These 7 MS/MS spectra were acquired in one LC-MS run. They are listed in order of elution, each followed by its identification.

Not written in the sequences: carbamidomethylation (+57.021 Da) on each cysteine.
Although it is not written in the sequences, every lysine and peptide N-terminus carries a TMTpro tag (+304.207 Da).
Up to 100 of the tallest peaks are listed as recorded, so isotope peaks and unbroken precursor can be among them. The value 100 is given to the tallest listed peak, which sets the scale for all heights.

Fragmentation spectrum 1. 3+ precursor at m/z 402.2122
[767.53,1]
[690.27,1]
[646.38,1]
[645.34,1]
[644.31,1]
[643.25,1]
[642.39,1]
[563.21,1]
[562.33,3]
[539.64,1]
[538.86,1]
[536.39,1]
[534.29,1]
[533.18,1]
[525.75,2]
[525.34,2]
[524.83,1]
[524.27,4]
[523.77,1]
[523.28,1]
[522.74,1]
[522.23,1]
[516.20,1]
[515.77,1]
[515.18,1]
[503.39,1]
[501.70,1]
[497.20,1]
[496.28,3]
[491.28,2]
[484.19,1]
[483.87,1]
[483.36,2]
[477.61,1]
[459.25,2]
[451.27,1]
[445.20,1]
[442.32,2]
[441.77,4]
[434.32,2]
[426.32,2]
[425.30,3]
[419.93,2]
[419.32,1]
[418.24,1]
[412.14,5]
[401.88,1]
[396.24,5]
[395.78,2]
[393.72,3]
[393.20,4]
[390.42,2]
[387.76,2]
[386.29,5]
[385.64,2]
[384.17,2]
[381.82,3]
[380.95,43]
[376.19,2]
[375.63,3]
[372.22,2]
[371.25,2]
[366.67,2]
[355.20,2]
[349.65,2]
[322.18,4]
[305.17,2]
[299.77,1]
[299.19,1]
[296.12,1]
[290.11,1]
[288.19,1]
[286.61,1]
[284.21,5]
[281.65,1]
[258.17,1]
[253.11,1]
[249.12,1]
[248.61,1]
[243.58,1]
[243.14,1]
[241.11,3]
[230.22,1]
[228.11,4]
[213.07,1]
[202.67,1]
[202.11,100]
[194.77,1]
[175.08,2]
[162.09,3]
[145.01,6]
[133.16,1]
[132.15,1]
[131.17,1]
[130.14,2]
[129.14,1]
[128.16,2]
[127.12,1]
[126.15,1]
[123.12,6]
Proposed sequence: EQEPQGGR
Estimated confidence: high, 85%
Intensity explained: 4%
Neutral mass: 1203.615 Da
Interpreted peaks:
- y1+, 175.08
- y6++, 322.18
- b1+, 434.32
- b2+, 562.33
- b2+ 13C, 563.21

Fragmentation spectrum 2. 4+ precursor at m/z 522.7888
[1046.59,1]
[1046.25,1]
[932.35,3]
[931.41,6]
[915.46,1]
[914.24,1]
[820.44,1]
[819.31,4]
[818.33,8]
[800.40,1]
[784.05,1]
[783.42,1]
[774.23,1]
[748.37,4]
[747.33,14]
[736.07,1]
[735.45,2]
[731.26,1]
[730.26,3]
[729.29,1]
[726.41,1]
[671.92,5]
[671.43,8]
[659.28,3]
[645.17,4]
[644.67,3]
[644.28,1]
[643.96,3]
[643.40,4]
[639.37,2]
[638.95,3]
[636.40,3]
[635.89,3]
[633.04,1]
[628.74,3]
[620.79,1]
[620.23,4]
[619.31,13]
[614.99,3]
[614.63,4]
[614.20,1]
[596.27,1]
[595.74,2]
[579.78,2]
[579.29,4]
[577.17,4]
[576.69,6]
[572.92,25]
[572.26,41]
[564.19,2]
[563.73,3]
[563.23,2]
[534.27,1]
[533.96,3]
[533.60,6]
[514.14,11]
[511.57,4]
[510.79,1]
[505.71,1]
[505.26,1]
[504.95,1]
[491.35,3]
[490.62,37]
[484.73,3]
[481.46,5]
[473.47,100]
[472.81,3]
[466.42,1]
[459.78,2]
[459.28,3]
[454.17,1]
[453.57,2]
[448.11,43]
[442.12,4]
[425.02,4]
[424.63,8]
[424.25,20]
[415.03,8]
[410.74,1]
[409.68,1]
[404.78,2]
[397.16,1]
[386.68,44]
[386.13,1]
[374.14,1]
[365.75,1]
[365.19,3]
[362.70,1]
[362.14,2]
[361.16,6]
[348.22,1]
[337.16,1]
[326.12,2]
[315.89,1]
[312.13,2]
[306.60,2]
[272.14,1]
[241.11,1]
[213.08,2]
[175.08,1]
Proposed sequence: KAHPDLAQEEGER
Estimated confidence: very high, 99%
Intensity explained: 56%
Neutral mass: 2087.126 Da
Interpreted peaks:
- y3+, 361.16
- y3+ 13C, 362.14
- b2++, 404.78
- b6+++, 424.25
- b7+++, 448.11
- b3++, 473.47
- b8+++, 490.62
- y10++, 572.26
- y5+, 619.31
- y5+ 13C, 620.23
- b6++, 635.89
- b7++, 671.43
- y6+, 747.33
- y6+ 13C, 748.37
- y7+, 818.33
- y7+ 13C, 819.31
- y8+, 931.41
- y8+ 13C, 932.35

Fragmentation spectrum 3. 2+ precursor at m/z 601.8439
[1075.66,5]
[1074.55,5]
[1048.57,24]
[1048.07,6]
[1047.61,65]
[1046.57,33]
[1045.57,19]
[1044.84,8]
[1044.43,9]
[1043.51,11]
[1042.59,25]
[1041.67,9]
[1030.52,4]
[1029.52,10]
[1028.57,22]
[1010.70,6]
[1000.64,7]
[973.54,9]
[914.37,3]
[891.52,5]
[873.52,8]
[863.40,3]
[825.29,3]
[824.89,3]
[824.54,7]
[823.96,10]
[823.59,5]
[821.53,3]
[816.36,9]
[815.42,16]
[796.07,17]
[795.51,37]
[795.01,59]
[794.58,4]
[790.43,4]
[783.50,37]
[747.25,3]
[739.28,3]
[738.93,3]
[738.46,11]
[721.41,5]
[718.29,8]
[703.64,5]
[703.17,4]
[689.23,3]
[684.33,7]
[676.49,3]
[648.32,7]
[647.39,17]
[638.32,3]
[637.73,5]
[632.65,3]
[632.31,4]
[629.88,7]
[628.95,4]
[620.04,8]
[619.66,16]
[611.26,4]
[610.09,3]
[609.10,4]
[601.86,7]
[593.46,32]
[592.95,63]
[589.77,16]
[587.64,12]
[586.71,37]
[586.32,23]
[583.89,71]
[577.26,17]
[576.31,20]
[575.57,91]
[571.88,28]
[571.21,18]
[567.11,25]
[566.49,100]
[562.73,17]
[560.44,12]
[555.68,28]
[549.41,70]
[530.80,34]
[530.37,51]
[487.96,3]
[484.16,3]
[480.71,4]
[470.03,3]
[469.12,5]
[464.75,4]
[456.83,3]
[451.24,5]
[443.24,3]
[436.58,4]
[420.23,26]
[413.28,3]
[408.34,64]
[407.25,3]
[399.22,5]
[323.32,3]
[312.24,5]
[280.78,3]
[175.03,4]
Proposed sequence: DVLASTHR
Estimated confidence: high, 90%
Intensity explained: 14%
Neutral mass: 1201.673 Da
Interpreted peaks:
- y1+, 175.03
- y2+, 312.24
- y3+, 413.28
- b1+, 420.23
- y5+, 571.21
- prec-H2O++, 592.95
- b3+, 632.31
- y6+, 684.33
- y7+, 783.50
- b5+, 790.43
- b6-H2O+, 873.52
- b6+, 891.52
- b7-H2O+, 1010.70
- b7+, 1028.57
- b7+ 13C, 1029.52

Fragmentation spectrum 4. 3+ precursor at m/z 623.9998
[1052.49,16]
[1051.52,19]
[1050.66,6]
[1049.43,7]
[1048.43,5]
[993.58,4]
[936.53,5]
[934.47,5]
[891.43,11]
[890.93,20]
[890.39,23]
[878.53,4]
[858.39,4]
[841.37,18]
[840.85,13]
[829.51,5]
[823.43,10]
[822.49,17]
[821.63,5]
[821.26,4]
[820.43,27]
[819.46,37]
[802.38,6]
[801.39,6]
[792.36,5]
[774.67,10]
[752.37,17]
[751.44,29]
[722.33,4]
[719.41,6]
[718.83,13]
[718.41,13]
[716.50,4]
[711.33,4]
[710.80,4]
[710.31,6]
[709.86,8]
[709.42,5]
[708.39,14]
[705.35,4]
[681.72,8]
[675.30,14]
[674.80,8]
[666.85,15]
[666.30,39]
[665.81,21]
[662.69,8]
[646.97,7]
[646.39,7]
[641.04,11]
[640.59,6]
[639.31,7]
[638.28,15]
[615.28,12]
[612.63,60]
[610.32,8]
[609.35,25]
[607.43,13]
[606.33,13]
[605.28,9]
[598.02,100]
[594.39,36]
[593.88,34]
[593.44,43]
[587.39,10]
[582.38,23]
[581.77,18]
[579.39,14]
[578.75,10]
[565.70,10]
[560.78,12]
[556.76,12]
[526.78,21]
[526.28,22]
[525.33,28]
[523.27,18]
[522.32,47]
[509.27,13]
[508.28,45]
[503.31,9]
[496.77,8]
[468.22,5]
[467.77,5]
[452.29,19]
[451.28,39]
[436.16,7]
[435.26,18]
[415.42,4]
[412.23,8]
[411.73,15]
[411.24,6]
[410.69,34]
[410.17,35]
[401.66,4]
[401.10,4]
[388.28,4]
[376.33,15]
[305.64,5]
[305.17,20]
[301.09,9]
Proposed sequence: FWIANDPTVSPYR
Estimated confidence: very high, 99%
Intensity explained: 24%
Neutral mass: 1868.978 Da
Interpreted peaks:
- y7++, 410.17
- y3+, 435.26
- y3+ 13C, 436.16
- y8++, 467.77
- y4+, 522.32
- y4+ 13C, 523.27
- b6++, 526.78
- b2+, 638.28
- b2+ 13C, 639.31
- b10++, 718.41
- y6+, 722.33
- b3+, 751.44
- b3+ 13C, 752.37
- y7-H2O+, 801.39
- y7+, 819.46
- b4+, 822.49
- b4+ 13C, 823.43
- y8+, 934.47
- b5+, 936.53
- y9+, 1048.43
- b6+, 1051.52
- b6+ 13C, 1052.49

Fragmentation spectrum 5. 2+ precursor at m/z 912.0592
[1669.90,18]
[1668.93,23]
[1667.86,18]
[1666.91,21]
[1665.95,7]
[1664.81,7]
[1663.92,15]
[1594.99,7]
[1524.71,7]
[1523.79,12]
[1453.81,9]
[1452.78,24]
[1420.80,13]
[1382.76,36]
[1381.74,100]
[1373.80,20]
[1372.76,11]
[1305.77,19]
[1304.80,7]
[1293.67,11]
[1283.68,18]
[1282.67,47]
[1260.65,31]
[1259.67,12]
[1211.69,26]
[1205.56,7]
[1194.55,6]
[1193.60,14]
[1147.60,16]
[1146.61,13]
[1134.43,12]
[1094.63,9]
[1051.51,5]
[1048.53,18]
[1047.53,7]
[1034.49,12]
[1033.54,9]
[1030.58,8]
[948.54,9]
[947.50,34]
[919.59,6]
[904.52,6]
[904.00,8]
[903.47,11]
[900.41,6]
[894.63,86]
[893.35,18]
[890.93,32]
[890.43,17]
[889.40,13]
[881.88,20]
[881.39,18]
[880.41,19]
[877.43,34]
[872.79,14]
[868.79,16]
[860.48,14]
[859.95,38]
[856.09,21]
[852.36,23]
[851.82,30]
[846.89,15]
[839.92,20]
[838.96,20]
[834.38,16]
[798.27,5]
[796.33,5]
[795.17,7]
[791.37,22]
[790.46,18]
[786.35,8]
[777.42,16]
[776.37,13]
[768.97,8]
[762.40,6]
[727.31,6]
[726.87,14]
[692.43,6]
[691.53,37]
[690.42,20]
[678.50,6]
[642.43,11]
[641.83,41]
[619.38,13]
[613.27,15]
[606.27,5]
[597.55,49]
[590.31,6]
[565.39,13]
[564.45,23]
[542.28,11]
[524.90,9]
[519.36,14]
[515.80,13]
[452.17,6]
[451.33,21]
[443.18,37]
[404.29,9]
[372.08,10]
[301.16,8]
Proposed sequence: VDATNVELILK
Estimated confidence: high, 90%
Intensity explained: 11%
Neutral mass: 1822.104 Da
Interpreted peaks:
- b1+, 404.29
- y1+, 451.33
- y1+ 13C, 452.17
- b2+, 519.36
- y2+, 564.45
- b3+, 590.31
- b4+, 691.53
- b4+ 13C, 692.43
- y4+, 790.46
- y5+, 919.59
- b7+, 1033.54
- b8+, 1146.61
- b9+, 1259.67
- y9+, 1304.80
- b10+, 1372.76

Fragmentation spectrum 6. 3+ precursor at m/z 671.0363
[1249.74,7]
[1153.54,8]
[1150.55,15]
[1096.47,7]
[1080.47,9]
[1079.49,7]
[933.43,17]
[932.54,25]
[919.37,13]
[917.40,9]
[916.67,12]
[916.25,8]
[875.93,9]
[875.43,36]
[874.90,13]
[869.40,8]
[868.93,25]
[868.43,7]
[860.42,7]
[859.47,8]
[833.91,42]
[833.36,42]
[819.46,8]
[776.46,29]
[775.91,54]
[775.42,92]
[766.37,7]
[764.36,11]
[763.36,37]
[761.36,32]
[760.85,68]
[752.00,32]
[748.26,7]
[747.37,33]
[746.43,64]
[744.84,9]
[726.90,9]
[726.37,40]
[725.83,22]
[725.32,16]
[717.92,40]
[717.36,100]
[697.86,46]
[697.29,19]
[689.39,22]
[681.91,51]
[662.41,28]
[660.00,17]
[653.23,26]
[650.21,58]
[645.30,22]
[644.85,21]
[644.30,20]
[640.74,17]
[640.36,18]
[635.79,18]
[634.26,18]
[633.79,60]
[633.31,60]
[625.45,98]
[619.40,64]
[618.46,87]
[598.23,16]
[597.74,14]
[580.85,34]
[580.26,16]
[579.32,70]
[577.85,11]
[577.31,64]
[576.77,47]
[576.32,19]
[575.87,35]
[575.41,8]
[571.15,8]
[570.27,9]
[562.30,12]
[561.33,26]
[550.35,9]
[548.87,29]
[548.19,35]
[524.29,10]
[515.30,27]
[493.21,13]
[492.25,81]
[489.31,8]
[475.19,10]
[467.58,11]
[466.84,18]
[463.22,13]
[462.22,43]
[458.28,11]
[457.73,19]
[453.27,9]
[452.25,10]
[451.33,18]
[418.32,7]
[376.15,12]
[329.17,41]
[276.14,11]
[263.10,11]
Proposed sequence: IANDTLYGLGAGVWTR
Estimated confidence: high, 90%
Intensity explained: 28%
Neutral mass: 2010.087 Da
Interpreted peaks:
- y2+, 276.14
- b1+, 418.32
- y3+, 462.22
- y3+ 13C, 463.22
- b2+, 489.31
- y4+, 561.33
- y4+ 13C, 562.30
- a3+, 575.41
- b8++, 577.31
- y5+, 618.46
- b9++, 633.31
- y6+, 689.39
- b11++, 697.86
- b12++, 726.37
- y7+, 746.43
- y7+ 13C, 747.37
- b13-H2O++, 766.37
- b13++, 775.42
- b5+, 819.46
- y8+, 859.47
- b14++, 868.43
- y9+, 916.67
- b15++, 919.37
- b6+, 932.54
- b6+ 13C, 933.43
- y10+, 1079.49

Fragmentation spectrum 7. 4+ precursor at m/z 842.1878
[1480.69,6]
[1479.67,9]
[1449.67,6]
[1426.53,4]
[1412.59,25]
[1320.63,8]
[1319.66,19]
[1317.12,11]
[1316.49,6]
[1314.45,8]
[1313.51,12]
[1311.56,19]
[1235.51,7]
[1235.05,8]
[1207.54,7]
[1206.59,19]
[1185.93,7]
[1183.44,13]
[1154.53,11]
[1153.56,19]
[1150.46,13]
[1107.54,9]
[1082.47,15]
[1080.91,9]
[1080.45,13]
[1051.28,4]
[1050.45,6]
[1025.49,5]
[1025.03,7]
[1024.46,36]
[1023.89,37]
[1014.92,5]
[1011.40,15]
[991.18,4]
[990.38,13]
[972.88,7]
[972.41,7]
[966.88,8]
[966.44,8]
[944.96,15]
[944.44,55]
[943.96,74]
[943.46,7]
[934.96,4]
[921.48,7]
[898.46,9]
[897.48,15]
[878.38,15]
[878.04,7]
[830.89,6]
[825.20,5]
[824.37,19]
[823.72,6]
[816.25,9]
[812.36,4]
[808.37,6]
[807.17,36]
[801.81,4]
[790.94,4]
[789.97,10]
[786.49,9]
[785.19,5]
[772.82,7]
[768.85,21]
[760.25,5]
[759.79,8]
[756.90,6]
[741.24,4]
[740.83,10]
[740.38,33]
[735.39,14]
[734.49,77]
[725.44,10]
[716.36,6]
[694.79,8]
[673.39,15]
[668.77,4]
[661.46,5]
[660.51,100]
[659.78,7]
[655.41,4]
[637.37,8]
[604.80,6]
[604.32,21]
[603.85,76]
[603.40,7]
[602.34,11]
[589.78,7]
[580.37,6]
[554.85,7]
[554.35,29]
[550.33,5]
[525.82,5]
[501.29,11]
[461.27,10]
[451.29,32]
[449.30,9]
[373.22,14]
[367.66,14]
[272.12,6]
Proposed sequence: M[Oxidation]LNEIEGVLCPEPEGAFYVYPSVK
Estimated confidence: very high, 99%
Intensity explained: 47%
Neutral mass: 3364.722 Da
Interpreted peaks:
- y4++, 367.66
- y5++, 449.30
- y1+, 451.29
- b5++, 461.27
- y2+, 550.33
- y7++, 580.37
- b8++, 603.85
- y3+, 637.37
- b9++, 660.51
- y4-H2O+, 716.36
- y4+, 734.49
- y4+ 13C, 735.39
- b10++, 740.38
- y12++, 830.89
- y5+, 897.48
- y5+ 13C, 898.46
- b5+, 921.48
- y14++, 943.96
- b14++, 966.44
- y15++, 1023.89
- b6+, 1050.45
- b6+ 13C, 1051.28
- y16++, 1080.45
- b7+, 1107.54
- b8+, 1206.59
- b8+ 13C, 1207.54
- b19++, 1235.05
- b20++, 1317.12
- b9+, 1319.66
- b9+ 13C, 1320.63
- b10+, 1479.67
- b10+ 13C, 1480.69

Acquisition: organism=Streptomyces formicae. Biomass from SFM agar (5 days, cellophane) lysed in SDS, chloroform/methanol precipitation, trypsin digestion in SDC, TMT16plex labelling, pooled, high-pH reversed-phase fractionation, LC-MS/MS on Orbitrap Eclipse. Sample details: material: whole-cell biomass; medium: SFM agar; time: 5 days growth. The protease used was trypsin. Spectra were recorded on Orbitrap Eclipse using CID fragmentation. Fragments were measured at unit resolution, so match them within 0.5 m/z.